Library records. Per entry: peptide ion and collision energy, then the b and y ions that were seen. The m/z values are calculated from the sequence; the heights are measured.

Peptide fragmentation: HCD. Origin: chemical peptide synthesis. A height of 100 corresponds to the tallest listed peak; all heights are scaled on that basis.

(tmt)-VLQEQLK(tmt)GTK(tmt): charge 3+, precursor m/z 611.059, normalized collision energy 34
329.239 100 b1
376.276 43 y1
442.323 48 b2
446.305 20 y4²⁺
477.323 14 y2
502.847 14 y5²⁺
534.345 80 y3
566.876 18 y6²⁺
570.381 41 b3
631.398 23 y7²⁺
649.416 14 b7²⁺
677.927 7 b8²⁺
695.427 25 y8²⁺
699.424 41 b4
728.450 11 b9²⁺
751.969 50 y9²⁺
827.482 43 b5
891.603 16 y4
940.567 23 b6
1004.687 9 y5
1132.745 5 y6
1261.788 7 y7

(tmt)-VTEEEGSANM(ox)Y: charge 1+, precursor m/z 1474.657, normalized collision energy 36
329.117 4 y2
329.239 78 b1
430.286 42 b2
559.329 77 b3
688.371 100 b4
817.414 83 b5
874.436 65 b6
961.468 89 b7
1032.505 45 b8
1146.548 56 b9

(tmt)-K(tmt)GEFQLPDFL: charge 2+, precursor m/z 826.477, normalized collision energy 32
279.170 16 y2
394.197 2 y3
491.250 37 y4
524.813 100 b5²⁺
581.355 91 b6²⁺
587.428 5 b1
604.334 6 y5
629.882 5 b7²⁺
644.450 1 b2
687.395 88 b8²⁺
760.929 14 b9²⁺
773.492 6 b3
920.561 6 b4
1048.619 27 b5
1161.703 26 b6
1373.783 1 b8

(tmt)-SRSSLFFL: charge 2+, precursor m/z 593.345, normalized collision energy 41
132.102 30 y1
279.170 70 y2
324.187 73 b4²⁺
380.729 84 b5²⁺
454.264 95 b6²⁺
473.303 9 b2
527.798 34 b7²⁺
647.367 48 b4
760.451 100 b5
869.488 14 y7
907.520 93 b6
1054.588 9 b7

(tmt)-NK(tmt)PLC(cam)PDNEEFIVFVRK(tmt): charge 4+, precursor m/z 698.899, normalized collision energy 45
344.213 45 b1
351.239 49 b2²⁺
376.276 100 y1
389.760 5 y4²⁺
399.766 15 b3²⁺
439.295 7 y5²⁺
456.308 43 b4²⁺
495.837 5 y6²⁺
532.377 5 y2
536.323 50 b5²⁺
569.371 18 y7²⁺
631.445 4 y3
633.892 9 y8²⁺
642.363 43 b7²⁺
701.471 16 b2
755.435 19 y10²⁺
763.906 28 b9²⁺
778.514 19 y4
812.948 7 y11²⁺
828.427 31 b10²⁺
877.582 23 y5
901.961 5 b11²⁺
911.608 9 b4
941.490 10 y13²⁺
990.666 16 y6
1071.639 5 b5
1137.735 16 y7
1266.777 15 y8
1509.863 8 y10
1721.942 10 y12

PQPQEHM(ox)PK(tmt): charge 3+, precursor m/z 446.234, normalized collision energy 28
226.119 33 b2
237.168 3 y2²⁺
310.686 3 y3²⁺
359.169 8 b6²⁺
376.276 3 y1
379.215 3 y4²⁺
432.687 10 b7²⁺
443.736 2 y5²⁺
473.328 29 y2
507.766 2 y6²⁺
556.292 100 y7²⁺
620.364 3 y3
717.331 2 b6

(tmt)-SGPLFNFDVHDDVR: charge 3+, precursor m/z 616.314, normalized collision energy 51
175.119 42 y1
274.187 89 y2
317.202 26 b1
321.154 4 y5²⁺
374.224 100 b2
389.214 9 y3
471.276 15 b3
504.241 6 y4
584.361 32 b4
641.300 4 y5
731.429 4 b5
740.369 3 y6
845.472 3 b6

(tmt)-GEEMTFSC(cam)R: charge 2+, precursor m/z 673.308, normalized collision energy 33
175.119 63 y1
287.192 18 b1
335.150 14 y2
416.234 31 b2
422.182 6 y3
545.277 47 b3
670.298 19 y5
676.317 49 b4
777.365 100 b5
801.338 41 y6
924.433 61 b6
930.381 39 y7
1011.465 51 b7
1059.423 14 y8
1171.496 34 b8

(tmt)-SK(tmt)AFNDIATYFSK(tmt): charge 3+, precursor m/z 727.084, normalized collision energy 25
376.276 15 y1
446.786 4 b4²⁺
463.308 38 y2
503.808 5 b5²⁺
561.321 100 b6²⁺
610.376 51 y3
617.863 61 b7²⁺
653.382 67 b8²⁺
703.906 61 b9²⁺
773.440 33 y4
785.438 49 b10²⁺
858.972 33 b11²⁺
874.487 32 y5
902.488 11 b12²⁺
945.524 35 y6
1058.608 29 y7
1305.757 5 b8

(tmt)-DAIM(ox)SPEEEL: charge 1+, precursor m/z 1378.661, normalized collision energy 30
345.197 33 b1
390.187 1 y3
416.234 41 b2
529.318 100 b3
616.282 26 y5
676.354 67 b4
703.314 8 y6
763.386 88 b5
850.350 4 y7
860.439 2 b6
963.434 2 y8
989.481 19 b7
1034.471 3 y9
1118.524 29 b8
1247.566 39 b9

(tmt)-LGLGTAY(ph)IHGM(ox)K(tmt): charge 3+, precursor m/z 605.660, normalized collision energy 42
343.254 32 b1
359.199 21 y4²⁺
376.276 61 y1
400.276 30 b2
513.360 35 b3
523.311 4 y2
570.381 31 b4
580.333 32 y3
618.323 11 b9²⁺
646.834 9 b10²⁺
671.429 59 b5
717.392 10 y4
742.466 100 b6
985.496 50 b7
1098.580 15 b8

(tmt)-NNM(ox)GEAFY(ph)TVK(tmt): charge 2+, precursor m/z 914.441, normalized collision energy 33
344.213 28 b1
376.276 100 y1
458.256 26 b2
475.344 18 y2
576.392 20 y3
605.291 10 b3
662.313 4 b4
791.356 18 b5
819.422 16 y4
862.393 10 b6
966.490 14 y5
1009.461 6 b7
1037.527 24 y6
1166.570 3 y7
1223.591 13 y8
1252.491 3 b8
1353.538 2 b9
1370.626 3 y9
1452.607 7 b10
1484.669 3 y10